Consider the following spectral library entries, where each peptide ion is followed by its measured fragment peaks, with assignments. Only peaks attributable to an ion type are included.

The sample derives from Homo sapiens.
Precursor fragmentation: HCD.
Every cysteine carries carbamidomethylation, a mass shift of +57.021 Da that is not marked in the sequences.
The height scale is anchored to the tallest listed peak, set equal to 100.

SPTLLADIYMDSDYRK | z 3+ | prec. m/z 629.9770
129.1027	18	y1-H2O
136.0760	100	immonium Y
157.0975	30	a2
185.0925	26	b2
187.1446	22	internal TL-CO
215.1396	15	internal TL
268.1298	16	b3-H2O
286.1403	10	b3
295.1119	5	internal YM
300.1563	21	internal LAD
381.2153	12	b4-H2O
392.1867	9	y6^2
399.2254	11	b4
413.2395	10	internal LLAD
457.7061	10	y7^2
466.2786	36	y3
539.2400	16	y8^2
595.7804	9	y9^2
600.9705	5	y15^3
650.3315	9	y5-H2O
653.2973	11	y10^2
668.3368	30	y5
680.3572	5	b7-H2O
688.8128	26	y11^2
698.3730	20	b7
745.3517	33	y12^2
783.3649	53	y6
793.4421	8	b8-H2O
811.4548	8	b8
852.4183	11	y14^2
914.4062	49	y7
1077.4651	47	y8
1305.5809	11	y10
1376.6227	9	y11
Estimated confidence: 0.99

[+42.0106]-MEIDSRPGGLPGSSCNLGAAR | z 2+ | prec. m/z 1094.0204
102.0551	4	immonium E
112.0869	5	immonium R-NH3
146.0631	5	a1
155.0810	5	internal PG
157.1076	3	y1-H2O
158.0920	6	y1-NH3
174.0579	12	b1
175.1187	35	y1
212.1024	8	internal PGG
229.1321	5	y2-NH3
242.1482	4	internal LGA
244.1388	4	internal SR
303.1000	19	b2
325.1870	5	internal PGGL
357.1854	4	y4-NH3
374.2136	5	y4
416.1846	7	b3
487.2974	5	y5
545.2559	3	y11^2
707.3496	6	y15^2
761.3712	3	y7
774.3427	19	b6
785.4045	3	y16^2
819.9105	4	y17-H2O^2
820.4105	5	y17-H2O^2 M+1
828.9138	100	y17^2
886.4277	3	y18^2
928.4146	3	b8
935.4302	4	y9
942.9659	6	y19^2
985.4468	3	b9
1070.5275	9	a10
1085.0115	10	p-H2O^2
1085.5109	17	p-NH3^2
1089.5078	28	y11
1098.5200	15	b10
1259.6097	4	y13
1316.6416	4	y14
1396.6680	4	y15-NH3
1413.6895	31	y15
Estimated confidence: 0.99